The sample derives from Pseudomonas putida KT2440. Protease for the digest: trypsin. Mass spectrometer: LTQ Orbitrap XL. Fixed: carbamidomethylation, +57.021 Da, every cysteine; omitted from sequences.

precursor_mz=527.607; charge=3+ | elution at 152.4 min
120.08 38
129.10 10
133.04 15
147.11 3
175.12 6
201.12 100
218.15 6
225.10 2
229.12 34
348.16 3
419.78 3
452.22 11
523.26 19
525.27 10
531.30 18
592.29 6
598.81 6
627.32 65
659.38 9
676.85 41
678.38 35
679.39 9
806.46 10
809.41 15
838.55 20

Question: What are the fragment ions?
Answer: 175.12 y1, 659.38 y5, 806.46 y6, 525.27 y8++, 598.81 y9++, 627.32 y10++, 676.85 y11++, 229.12 b2, 201.12 a2, 120.08 Imm-F

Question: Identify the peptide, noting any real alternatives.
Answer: DLVGFDQFKEVQR
Certainty: confident, 99%
Competing matches: -
Probable co-eluting peptide: SHAGVASCMFEALAK (3+, m/z 526.92): 147.11 y1, 218.15 y2, 225.10 b2, 452.22 b5, 523.26 b6, 678.38 y6, 809.41 y7